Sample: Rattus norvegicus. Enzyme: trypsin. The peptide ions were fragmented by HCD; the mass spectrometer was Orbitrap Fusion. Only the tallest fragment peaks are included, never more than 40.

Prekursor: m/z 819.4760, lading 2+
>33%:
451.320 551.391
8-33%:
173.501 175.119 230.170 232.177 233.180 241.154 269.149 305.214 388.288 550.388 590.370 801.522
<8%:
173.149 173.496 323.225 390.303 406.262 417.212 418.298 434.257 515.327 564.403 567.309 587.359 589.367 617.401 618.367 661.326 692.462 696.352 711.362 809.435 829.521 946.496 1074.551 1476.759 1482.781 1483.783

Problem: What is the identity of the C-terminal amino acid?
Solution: Lysine, written K.

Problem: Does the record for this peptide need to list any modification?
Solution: Yes, report a TMTpro tag on the N-terminus and a TMTpro tag on K8.

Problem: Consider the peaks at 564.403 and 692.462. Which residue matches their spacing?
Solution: A residue mass of 128.059, that of glutamine (Q), matches the observed gap of 128.059.

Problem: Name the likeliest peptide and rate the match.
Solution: [TMTpro]-FDELHQLK[TMTpro] (99%)

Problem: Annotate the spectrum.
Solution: 305.214 intact tag; 451.320 y1; 564.403 y2; 567.309 b2; 692.462 y3; 696.352 b3; 809.435 b4; 829.521 y4; 946.496 b5; 1074.551 b6

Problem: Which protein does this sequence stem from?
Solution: Disks large-associated protein 1 (Dlgap1, P97836), residues 903 to 910 (other genes whose proteins hold it: 1).